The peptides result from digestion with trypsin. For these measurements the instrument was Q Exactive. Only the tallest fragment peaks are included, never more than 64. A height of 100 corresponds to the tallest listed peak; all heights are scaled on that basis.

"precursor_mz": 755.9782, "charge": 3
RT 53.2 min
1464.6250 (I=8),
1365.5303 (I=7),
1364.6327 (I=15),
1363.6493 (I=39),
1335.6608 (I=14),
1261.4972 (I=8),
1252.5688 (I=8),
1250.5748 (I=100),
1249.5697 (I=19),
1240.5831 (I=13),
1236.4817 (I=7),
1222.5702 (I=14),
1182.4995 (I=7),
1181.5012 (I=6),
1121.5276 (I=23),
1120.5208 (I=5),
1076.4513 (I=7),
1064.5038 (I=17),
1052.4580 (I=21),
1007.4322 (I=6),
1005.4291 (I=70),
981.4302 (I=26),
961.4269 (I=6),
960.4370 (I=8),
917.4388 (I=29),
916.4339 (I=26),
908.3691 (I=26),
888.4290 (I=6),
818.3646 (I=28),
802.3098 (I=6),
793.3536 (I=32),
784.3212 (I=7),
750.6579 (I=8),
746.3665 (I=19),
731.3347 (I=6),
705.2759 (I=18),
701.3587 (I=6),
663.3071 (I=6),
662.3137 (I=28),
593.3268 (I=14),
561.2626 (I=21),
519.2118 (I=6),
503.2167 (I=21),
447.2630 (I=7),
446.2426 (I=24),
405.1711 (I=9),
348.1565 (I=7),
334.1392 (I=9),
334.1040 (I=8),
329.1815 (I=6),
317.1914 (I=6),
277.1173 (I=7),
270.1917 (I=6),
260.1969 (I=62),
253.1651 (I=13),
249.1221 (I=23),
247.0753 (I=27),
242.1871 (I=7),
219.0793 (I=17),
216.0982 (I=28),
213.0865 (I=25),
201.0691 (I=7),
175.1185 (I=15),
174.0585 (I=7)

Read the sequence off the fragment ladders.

A precursor at m/z 755.9782 with charge 3+ means a neutral mass of 2264.913 Da.

y series read C-terminus first; origin at water plus a proton (19.018):
y1 175.1185: +156.1007 = R
y3 317.1914: +142.0729 = a mass that would fit A + A
y4 446.2426: +129.0512 = E
y5 561.2626: +115.0200 = D
y6 662.3137: +101.0511 = T
y7 793.3536: +131.0399 = M
y8 908.3691: +115.0155 = D
y9 1005.4291: +97.0600 = P
y10 1076.4513: +71.0222 = A
y11 1236.4817: +160.0304 = C(+57.02)
y12 1365.5303: +129.0486 = E
From the end of the y ladder to the whole peptide (MH+): 900.39 = a gap that this step does not resolve

b series, N-terminal residue first, counted from a proton (1.007):
b2 247.0753: +246.0680 = possibly D + M
b3 334.1040: +87.0287 = S
b? 802.3098: +468.2058 = a gap that this step does not resolve
b? 1261.4972: +459.1874 = a gap that this step does not resolve

From b 802.3098, y 1365.5303 and the neutral mass: 99.09 = V

Putting the steps together: (246.0680 Da)S(468.2058 Da)VEC(cam)APDMTDE(142.0729 Da)R. This is not a full sequence.

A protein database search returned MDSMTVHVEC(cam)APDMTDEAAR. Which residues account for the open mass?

The gap of 246.0680 is MD, calculated 246.067.
The gap of 468.2058 is MTVH, calculated 468.215.
The gap of 142.0729 is AA, calculated 142.074.
Whole peptide: calculated 2264.917 Da, measured 2264.913.

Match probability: 99%
Peak labels:
| m/z | ion |
|---|---|
| 175.1185 | y1 |
| 219.0793 | a2 |
| 247.0753 | b2 |
| 317.1914 | y3 |
| 334.1040 | b3 |
| 446.2426 | y4 |
| 503.2167 | y9++ |
| 561.2626 | y5 |
| 662.3137 | y6 |
| 784.3212 | b7-H2O |
| 793.3536 | y7 |
| 802.3098 | b7 |
| 908.3691 | y8 |
| 1005.4291 | y9 |
| 1076.4513 | y10 |
| 1236.4817 | y11 |
| 1261.4972 | b11 |
| 1365.5303 | y12 |
| 1464.6250 | y13 |
Apparently also in the isolation window: IRDSEESVFGELK, 2+, precursor 754.88. Ions: y2 260.1969, b2 270.1917, y5 593.3268, b8 916.4339, b10 1120.5208, b11 1249.5697